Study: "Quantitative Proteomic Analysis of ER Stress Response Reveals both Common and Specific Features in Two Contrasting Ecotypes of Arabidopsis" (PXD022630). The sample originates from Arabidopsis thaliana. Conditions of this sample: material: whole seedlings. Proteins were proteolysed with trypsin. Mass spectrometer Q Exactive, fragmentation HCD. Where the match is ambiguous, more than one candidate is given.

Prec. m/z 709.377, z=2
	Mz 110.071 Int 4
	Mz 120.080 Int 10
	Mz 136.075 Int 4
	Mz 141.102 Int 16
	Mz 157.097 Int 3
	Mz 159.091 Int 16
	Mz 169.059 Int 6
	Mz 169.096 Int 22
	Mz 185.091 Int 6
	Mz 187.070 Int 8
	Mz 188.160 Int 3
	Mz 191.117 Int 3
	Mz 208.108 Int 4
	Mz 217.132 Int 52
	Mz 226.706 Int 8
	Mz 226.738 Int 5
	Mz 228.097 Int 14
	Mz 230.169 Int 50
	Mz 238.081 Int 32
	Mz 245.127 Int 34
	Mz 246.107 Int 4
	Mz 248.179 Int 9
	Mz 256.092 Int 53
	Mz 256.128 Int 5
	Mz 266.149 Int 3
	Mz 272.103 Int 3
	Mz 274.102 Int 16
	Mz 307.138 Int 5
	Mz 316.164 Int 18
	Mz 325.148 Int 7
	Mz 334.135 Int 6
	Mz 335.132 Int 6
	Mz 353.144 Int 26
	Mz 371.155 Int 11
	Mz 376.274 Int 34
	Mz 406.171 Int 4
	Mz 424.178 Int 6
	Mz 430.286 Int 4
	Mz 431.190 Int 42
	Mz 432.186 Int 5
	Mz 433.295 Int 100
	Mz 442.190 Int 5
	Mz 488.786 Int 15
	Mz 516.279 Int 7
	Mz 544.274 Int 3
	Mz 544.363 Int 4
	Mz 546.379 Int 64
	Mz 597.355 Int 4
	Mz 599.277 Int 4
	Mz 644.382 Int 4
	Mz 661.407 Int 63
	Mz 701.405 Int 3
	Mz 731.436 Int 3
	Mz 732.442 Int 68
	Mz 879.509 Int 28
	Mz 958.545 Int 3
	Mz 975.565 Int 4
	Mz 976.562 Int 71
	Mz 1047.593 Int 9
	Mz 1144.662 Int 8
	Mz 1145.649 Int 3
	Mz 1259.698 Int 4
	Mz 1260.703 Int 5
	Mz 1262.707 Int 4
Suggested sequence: [Acetyl]-GSSPAPFADIGK[TMT6plex] [0.99]
Modifications: acetylation on the N-terminus and a TMT 6/10/11-plex tag on K12; Intensity explained: 83%; Backbone bonds with an ion: 10 of 11; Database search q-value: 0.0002
Peak identities: 120.080: imm(F); 141.102: int PA-28; 157.097: int SP-28; 169.059: b2-18; 169.096: int PA; 185.091: int SP; 187.070: b2; 217.132: int PF-28; 230.169: whole tag; 245.127: int PF; 246.107: a3; 256.092: b3-18; 256.128: int SPA; 266.149: int PAP; 274.102: b3; 316.164: int APF; 334.135: int FAD; 353.144: b4-18; 371.155: b4; 376.274: y1; 424.178: b5-18; 431.190: int PFAD; 432.186: int PFAD isotope; 433.295: y2; 442.190: b5; 488.786: y7(2+); 544.274: int PFADI; 546.379: y3; 599.277: int PAPFAD; 644.382: y4-17; 661.407: y4; 732.442: y5; 879.509: y6; 958.545: y7-18; 976.562: y7; 1047.593: y8